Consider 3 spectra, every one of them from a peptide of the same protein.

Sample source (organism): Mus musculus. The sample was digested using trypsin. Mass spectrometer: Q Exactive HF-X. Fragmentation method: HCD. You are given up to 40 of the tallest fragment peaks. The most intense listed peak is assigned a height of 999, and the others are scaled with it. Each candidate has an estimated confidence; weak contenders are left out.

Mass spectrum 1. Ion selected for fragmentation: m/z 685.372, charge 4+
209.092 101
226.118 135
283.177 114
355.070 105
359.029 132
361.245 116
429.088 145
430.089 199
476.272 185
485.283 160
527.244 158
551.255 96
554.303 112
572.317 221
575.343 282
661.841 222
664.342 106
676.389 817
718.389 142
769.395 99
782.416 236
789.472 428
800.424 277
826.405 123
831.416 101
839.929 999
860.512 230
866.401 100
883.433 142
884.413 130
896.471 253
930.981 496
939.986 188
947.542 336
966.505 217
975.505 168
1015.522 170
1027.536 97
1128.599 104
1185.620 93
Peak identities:
361.245 → y(3)
476.272 → y(4)
575.343 → y(5)
676.389 → y(6)
789.472 → y(7)
860.512 → y(8)
947.542 → y(9)
1027.536 → y(19)++
485.283 → b(4)
572.317 → b(5)
800.424 → b(7)
1015.522 → b(9)
1128.599 → b(10)
1185.620 → b(11)
661.841 → b(12)++
718.389 → b(13)++
782.416 → b(14)++
839.929 → b(15)++
896.471 → b(16)++
939.986 → b(17)++
975.505 → b(18)++
554.303 → b(5)-H2O
831.416 → b(15)-NH3++
930.981 → b(17)-H2O++
966.505 → b(18)-H2O++
Matches:
  RSLQSLDSQIGHLQDLSALTVDTLK - 99%

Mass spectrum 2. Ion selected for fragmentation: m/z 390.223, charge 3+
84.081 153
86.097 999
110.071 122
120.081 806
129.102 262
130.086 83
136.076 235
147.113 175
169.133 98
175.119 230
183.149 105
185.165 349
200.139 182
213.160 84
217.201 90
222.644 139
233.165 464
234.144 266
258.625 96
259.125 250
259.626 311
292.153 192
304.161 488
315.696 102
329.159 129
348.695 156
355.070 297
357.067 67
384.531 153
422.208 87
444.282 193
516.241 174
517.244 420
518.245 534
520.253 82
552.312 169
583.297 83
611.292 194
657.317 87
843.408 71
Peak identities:
147.113 → y(1)
520.253 → y(5)
657.317 → y(6)
329.159 → y(6)++
843.408 → y(8)
422.208 → y(8)++
213.160 → b(2)
129.102 → y(1)-H2O
130.086 → y(1)-NH3
185.165 → a(2)
84.081 → K-NH3 immonium
86.097 → L/I immonium
110.071 → H immonium
Matches:
  LVISVHGGMQK - 99%

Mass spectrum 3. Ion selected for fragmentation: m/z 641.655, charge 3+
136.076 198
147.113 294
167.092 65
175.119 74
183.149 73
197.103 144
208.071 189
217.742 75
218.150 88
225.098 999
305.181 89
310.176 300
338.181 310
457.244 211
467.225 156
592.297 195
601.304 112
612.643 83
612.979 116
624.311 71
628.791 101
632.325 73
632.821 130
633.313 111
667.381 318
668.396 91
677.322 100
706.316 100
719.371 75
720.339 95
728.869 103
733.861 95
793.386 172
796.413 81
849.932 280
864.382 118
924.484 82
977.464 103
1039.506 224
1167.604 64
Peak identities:
147.113 → y(1)
310.176 → y(2)
457.244 → y(3)
667.381 → y(5)
924.484 → y(7)
1039.506 → y(8)
1167.604 → y(9)
728.869 → y(12)++
793.386 → y(13)++
849.932 → y(14)++
612.643 → y(15)+++
225.098 → b(2)
338.181 → b(3)
467.225 → b(4)
628.791 → b(11)++
677.322 → b(12)++
733.861 → b(13)++
197.103 → a(2)
136.076 → Y immonium
612.979 → y(15)+++ 13C
Matches:
  SHLESTTKDQEPIFYK - 99%
Apparently also in the isolation window: RDAFTDSALSAK (2+), giving y(2) 218.150, y(3) 305.181, b(6) 706.316, b(8) 864.382, b(9) 977.464

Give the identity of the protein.
Transient receptor potential cation channel subfamily M member 7 (Trpm7, Q923J1).